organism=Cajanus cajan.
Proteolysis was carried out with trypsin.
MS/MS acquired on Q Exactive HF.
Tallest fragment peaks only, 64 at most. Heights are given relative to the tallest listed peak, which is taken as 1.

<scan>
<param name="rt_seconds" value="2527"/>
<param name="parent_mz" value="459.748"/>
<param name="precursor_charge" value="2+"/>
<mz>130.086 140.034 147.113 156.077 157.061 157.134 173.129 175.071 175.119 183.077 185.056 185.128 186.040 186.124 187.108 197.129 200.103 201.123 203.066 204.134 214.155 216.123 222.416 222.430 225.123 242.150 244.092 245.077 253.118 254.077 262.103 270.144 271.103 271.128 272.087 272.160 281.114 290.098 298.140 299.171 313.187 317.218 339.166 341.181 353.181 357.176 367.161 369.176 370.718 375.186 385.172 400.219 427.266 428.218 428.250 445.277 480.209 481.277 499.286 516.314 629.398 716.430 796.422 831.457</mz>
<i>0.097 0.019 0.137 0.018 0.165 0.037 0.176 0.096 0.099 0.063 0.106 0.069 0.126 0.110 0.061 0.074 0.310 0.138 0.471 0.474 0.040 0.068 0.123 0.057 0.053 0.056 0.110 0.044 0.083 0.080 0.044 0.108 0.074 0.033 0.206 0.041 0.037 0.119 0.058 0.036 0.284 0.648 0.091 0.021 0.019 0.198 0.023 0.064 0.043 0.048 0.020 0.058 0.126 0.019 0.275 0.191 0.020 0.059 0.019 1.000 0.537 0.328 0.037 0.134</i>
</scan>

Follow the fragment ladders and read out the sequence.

The precursor appears at m/z 459.748 with charge 2+; its neutral mass is 917.481 Da.

Reading from the C-terminal end, the y series starts at water plus a proton (19.018):
y1 147.113: +128.095 = K
y2 204.134: +57.021 = G
y? 516.314: +312.180 = a gap that this step does not resolve
y? 629.398: +113.084 = L/I
y? 716.430: +87.032 = S
y? 831.457: +115.027 = D
End of the y ladder to MH+: 87.03 = S

b-ion series, N-terminus onward, starting at 1.007 (a proton):
b2 203.066: +202.059 = a gap, perhaps A + M, or D + S
b3 290.098: +87.032 = S

So far the sequence reads SDSL<gap 312.180>GK, with masses in place of the unread parts. I and L are not distinguished.

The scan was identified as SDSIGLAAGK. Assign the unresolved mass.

GLAA weighs 312.180, for the gap of 312.180.
Its calculated mass is 917.482 Da, and the precursor gives 917.481.

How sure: confident
Peaks accounted for: 130.086 is y1-NH3, 147.113 is y1, 157.134 is internal LA-CO, 173.129 is internal SI-CO, 175.071 is a2, 185.056 is b2-H2O, 185.128 is internal LA, 186.124 is y2-H2O, 187.108 is y2-NH3, 200.103 is internal AAG, 201.123 is internal SI, 203.066 is b2, 204.134 is y2, 242.150 is internal GLA, 262.103 is a3, 272.087 is b3-H2O, 290.098 is b3, 313.187 is internal GLAA, 385.172 is b4-H2O, 499.286 is y6-NH3, 516.314 is y6, 629.398 is y7, 716.430 is y8, 831.457 is y9